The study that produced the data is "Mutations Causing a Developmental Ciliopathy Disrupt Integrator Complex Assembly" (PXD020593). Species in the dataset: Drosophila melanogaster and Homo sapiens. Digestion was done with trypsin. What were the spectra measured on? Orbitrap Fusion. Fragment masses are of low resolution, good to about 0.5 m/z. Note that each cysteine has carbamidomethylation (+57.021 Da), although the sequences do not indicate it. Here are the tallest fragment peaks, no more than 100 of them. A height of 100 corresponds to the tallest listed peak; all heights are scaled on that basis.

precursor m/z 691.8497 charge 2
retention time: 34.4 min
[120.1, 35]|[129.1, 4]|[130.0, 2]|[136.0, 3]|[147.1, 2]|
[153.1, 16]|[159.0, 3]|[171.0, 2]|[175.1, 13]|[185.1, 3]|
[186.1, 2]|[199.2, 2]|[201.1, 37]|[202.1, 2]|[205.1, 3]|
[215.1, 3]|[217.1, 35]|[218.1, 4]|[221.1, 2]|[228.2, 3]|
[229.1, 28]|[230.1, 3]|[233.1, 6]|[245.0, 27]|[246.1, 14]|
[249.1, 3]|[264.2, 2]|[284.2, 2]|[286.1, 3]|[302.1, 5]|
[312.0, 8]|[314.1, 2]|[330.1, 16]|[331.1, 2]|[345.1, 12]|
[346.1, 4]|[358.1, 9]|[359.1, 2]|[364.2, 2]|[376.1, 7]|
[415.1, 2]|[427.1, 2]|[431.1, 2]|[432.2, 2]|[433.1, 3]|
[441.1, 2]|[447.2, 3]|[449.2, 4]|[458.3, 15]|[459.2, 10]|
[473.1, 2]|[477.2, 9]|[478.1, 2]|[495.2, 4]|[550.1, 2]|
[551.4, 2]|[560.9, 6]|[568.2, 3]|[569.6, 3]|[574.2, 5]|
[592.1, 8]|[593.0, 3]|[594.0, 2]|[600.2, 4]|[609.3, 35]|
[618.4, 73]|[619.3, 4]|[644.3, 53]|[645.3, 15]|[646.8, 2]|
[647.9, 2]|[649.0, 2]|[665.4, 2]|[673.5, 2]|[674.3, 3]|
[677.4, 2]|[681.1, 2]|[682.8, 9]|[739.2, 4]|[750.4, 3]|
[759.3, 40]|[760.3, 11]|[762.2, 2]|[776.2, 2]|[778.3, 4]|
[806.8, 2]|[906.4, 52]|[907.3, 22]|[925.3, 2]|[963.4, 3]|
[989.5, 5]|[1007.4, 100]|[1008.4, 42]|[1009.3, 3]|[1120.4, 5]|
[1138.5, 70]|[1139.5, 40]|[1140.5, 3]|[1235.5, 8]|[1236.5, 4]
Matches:
1) FPMTFDWIVAR, 99%
Calculated monoisotopic mass: 1381.6853 Da; Precursor error: -0.3 ppm; Matched intensity: 68%; Bond coverage: 9 of 10; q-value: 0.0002; From protein: Integrator complex subunit 5 (omd, Q9VFS6); Protein positions: 190-200; Order not fixed by the main ion series: V9-A10
What each peak is: imm W = 159.0, y1 = 175.1, a2 = 217.1, y2-NH3 = 229.1, b2 = 245.0, y3 = 345.1, b3-H2O = 358.1, b3 = 376.1, a4 = 449.2, y4 = 458.3, b4 = 477.2, b4 isotope = 478.1, y10-H2O^2+ = 609.3, y10^2+ = 618.4, y5 = 644.3, y5 isotope = 645.3, precursor-H2O^2+ = 682.8, b6 = 739.2, y6 = 759.3, y6 isotope = 760.3, y7 = 906.4, b7 = 925.3, y8-H2O = 989.5, y8 = 1007.4, y8 isotope = 1008.4, y9 = 1138.5, y9 isotope = 1139.5, y10 = 1235.5, y10 isotope = 1236.5